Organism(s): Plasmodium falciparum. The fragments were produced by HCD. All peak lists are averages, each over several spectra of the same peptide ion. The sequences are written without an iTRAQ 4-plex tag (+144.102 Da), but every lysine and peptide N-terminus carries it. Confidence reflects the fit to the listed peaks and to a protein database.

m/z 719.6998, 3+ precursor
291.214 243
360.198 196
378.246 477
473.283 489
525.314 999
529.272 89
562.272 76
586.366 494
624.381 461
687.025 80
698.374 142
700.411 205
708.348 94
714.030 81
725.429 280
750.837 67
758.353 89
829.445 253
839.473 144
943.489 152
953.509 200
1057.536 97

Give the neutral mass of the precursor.
2156.078 Da, the result of (m/z minus 1.00728) times 3.

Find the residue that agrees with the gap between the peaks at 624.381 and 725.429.
Gap: 101.048 | Match: threonine (T) | Residue mass: 101.048

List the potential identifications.
SQIINENNM[Oxidation]NNTVFSK (0.99)

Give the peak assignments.
y3 = 525.314, b4 = 586.366, b3 = 473.283, y2 = 378.246, y4 = 624.381, y5 = 725.429, b6 = 829.445, y1 = 291.214, b5 = 700.411, y7 = 953.509, b2 = 360.198, b7 = 943.489, y6 = 839.473, precursor-CH4SO+++ = 698.374, b8 = 1057.536, y13+++ = 562.272